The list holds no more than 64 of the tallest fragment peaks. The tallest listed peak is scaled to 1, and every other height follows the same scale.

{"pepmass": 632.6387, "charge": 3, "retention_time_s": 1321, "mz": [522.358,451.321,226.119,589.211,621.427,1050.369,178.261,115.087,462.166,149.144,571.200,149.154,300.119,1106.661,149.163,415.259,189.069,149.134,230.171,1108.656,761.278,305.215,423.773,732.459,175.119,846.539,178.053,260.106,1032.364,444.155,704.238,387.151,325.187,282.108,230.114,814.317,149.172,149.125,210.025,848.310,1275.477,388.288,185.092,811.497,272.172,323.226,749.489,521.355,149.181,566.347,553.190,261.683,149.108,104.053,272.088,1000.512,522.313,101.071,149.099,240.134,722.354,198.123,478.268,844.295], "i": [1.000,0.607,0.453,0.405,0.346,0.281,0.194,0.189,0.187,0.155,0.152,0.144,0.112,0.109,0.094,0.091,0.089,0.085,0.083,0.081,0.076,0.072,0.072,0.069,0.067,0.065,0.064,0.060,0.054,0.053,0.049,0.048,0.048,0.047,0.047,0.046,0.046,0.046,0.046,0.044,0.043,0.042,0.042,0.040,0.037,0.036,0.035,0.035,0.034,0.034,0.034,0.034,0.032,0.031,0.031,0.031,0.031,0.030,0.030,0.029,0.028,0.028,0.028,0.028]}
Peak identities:
- y1, 451.321
- y2, 522.358
- y2^2+, 261.683
- y3, 621.427
- y4, 749.489
- y5, 846.539
- y5^2+, 423.773
- b2, 189.069
- b3, 260.106
- b5, 462.166
- b8, 761.278
- b9, 848.310
- b11, 1050.369
- b13, 1275.477
- y4-NH3, 732.459
- y5-NH3^2+, 415.259
- b5-H2O, 444.155
- b11-H2O, 1032.364
- int PS, 185.092
- int PQ-CO, 198.123
- int PQ, 226.119
- int SDP-H2O, 282.108
- int SDP, 300.119
- int PQV, 325.187
- int SDPS, 387.151
- int PSDSSD, 589.211
- Imm-Q, 101.071
- Imm-M, 104.053
- tag ion, 305.215
Call: MGASDPSDSSDPQVAK(tmtpro) (high)
Chemical formula: C71[13C]7H127N19[15N]2O31S; Matched intensity: 67%; Bonds covered: 10 of 15

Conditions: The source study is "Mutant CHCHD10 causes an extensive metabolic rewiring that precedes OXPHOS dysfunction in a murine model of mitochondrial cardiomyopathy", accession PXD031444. The material is from Mus musculus. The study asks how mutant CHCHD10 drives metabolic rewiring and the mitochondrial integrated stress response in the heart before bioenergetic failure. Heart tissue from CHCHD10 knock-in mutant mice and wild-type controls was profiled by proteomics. Sample conditions: material: heart. The proteins underwent trypsin digestion. The instrument was Orbitrap Fusion Lumos, and the fragmentation method was HCD.